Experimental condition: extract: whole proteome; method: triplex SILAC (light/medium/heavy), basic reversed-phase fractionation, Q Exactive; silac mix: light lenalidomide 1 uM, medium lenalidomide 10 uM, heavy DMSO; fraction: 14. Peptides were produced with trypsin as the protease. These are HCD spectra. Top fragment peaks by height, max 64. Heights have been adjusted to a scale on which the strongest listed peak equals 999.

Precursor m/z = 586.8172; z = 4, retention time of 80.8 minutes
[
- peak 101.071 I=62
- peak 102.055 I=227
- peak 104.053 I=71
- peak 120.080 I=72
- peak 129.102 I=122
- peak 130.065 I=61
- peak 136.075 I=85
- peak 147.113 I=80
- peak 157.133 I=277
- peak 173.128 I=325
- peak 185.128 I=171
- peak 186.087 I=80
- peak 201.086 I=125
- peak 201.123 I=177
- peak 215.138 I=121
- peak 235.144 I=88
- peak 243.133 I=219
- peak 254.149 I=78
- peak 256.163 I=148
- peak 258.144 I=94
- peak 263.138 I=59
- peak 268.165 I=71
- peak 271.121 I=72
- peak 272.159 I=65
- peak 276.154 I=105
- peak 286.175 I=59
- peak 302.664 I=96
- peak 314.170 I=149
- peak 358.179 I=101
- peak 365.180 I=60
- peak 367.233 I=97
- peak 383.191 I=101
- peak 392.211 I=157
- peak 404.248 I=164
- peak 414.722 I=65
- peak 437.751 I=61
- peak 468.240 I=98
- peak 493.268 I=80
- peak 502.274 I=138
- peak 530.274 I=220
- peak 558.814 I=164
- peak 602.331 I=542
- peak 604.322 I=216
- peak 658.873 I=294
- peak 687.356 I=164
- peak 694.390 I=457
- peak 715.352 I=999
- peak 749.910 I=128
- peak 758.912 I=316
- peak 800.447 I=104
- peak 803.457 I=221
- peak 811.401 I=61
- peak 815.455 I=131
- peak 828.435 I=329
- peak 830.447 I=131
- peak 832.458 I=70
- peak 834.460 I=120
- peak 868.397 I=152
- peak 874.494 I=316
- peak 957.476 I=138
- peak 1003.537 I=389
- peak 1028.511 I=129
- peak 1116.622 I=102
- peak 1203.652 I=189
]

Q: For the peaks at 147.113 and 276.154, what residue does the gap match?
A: A residue mass of 129.043, that of glutamate (E), matches the observed gap of 129.041.

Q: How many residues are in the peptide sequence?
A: A total of 21 residues.

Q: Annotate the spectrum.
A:
- 101.071: immonium Q
- 102.055: immonium E
- 104.053: immonium M
- 129.102: y1-H2O
- 147.113: y1
- 157.133: AL-CO internal
- 173.128: LS-CO internal
- 185.128: AL internal
- 186.087: GQ internal
- 201.086: EA internal
- 201.123: LS internal
- 215.138: LE-CO internal
- 243.133: LE internal
- 254.149: ALS-H2O internal
- 258.144: y2-H2O
- 271.121: b2-NH3
- 272.159: ALS internal
- 276.154: y2
- 286.175: y5-NH3 2+
- 314.170: LEA internal
- 358.179: b6 2+
- 404.248: y3
- 414.722: b7 2+
- 437.751: y8 2+
- 493.268: y9-H2O 2+
- 502.274: y9 2+
- 530.274: b4
- 558.814: y10 2+
- 602.331: y11 2+
- 658.873: y12 2+
- 687.356: a6
- 694.390: y13 2+
- 715.352: b6
- 749.910: y14-H2O 2+
- 758.912: y14 2+
- 803.457: y7
- 815.455: y15 2+
- 828.435: b7
- 874.494: y8
- 957.476: b8
- 1003.537: y9
- 1028.511: b9
- 1116.622: y10
- 1203.652: y11

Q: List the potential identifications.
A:
1) MRLEGQLEALSLEASQALKEK	high, 99%

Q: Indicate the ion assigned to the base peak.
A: m/z 715.352 is due to b6, that is, the first 6 residues (MRLEGQ), charge 1+.